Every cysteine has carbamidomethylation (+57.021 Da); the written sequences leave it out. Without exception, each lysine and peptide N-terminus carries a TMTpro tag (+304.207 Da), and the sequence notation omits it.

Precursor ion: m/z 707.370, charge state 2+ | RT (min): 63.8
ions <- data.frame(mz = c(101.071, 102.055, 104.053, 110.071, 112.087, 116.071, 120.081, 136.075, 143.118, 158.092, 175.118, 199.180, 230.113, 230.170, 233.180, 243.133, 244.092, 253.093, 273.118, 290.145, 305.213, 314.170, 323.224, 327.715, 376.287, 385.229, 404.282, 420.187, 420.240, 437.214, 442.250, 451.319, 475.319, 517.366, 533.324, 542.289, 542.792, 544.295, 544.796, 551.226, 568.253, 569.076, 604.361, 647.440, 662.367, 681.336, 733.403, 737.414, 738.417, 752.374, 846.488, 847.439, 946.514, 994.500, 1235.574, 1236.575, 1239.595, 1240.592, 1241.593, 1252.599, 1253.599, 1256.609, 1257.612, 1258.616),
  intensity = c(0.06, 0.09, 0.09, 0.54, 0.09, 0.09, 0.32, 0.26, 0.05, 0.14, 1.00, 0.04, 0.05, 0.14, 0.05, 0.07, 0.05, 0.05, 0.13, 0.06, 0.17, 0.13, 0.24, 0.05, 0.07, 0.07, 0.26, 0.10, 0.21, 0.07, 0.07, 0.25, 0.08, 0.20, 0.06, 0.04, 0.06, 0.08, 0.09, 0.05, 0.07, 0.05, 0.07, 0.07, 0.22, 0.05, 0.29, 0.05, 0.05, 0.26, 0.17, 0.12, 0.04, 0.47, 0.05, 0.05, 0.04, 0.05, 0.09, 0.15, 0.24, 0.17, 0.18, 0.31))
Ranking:
- DLEALMFDR 99%
Mods: only the fixed ones
Chemical formula: C56[13C]7H101N13[15N]2O19S
Calculated monoisotopic mass: 1412.7294 Da
Matched intensity: 48%
Bond coverage: 8 of 8
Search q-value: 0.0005
Protein match: Phosphoglucomutase-1 (PGM1, P36871)
Protein positions: 444-452
Organism: Homo sapiens
Measured neutral mass: 1412.725 Da
Interpreted peaks:
  175.118 y1
  994.500 y8
  120.081 imm(F)
  733.403 b4
  752.374 y6
  662.367 b3
  420.240 b1
  305.213 whole tag
  846.488 b5
  158.092 y1-NH3
  314.170 int(LEA)
  273.118 y2-NH3
  420.187 y3-NH3
  112.087 imm(R-NH3)
  102.055 imm(E)
  104.053 imm(M)
  243.133 int(LE)
  568.253 y4
  437.214 y3
  533.324 b2
  290.145 y2
  681.336 y5
  551.226 y4-NH3

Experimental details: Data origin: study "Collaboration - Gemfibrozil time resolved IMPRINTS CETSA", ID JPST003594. Sampled organism(s): Homo sapiens. Proteolysis: trypsin. Setup: Q Exactive, HCD.